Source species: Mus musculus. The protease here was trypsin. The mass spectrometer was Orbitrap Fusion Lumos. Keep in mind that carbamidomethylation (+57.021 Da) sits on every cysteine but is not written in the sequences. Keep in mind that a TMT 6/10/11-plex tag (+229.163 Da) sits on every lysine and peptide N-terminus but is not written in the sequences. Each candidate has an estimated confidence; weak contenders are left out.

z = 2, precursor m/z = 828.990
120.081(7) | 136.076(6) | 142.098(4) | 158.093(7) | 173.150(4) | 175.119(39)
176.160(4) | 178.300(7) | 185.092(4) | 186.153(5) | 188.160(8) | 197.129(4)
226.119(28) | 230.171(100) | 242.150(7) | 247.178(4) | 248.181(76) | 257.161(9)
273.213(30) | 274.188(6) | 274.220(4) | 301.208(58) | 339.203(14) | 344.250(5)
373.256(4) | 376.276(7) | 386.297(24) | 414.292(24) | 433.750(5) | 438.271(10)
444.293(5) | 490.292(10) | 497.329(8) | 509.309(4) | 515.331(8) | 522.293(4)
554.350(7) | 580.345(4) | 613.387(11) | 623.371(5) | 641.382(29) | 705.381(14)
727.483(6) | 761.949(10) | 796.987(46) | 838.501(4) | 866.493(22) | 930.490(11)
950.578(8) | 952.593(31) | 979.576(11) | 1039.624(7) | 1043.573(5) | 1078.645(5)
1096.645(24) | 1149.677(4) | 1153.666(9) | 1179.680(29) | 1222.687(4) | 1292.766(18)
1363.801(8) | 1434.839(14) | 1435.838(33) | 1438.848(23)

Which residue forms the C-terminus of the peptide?
Arginine (R).

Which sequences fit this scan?
ALM(+15.99)GSPQLVAAVVR
ID confidence: firm, 99%

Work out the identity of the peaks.
175.119: y1; 274.188: y2; 373.256: y3; 444.293: y4; 515.331: y5; 727.483: y7; 952.593: y9; 1039.624: y10; 1096.645: y11; 301.208: b1; 414.292: b2; 705.381: b5; 930.490: b7; 1043.573: b8; 158.093: y1-NH3; 257.161: y2-NH3; 1078.645: y11-H2O; 1179.680: y12-CH4SO; 1292.766: y13-CH4SO; 497.329: b3-CH4SO; 554.350: b4-CH4SO; 641.382: b5-CH4SO; 866.493: b7-CH4SO; 979.576: b8-CH4SO; 1149.677: b10-CH4SO; 273.213: a1; 386.297: a2; 796.987: precursor-CH4SO^2; 242.150: int. VAA; 339.203: int. PQL; 438.271: int. PQLV; 509.309: int. PQLVA; 580.345: int. PQLVAA; 230.171: intact tag

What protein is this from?
Junction plakoglobin (Jup, Q02257), residues 178 to 191.

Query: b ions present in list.
b1, b2, b5, b7 and b8.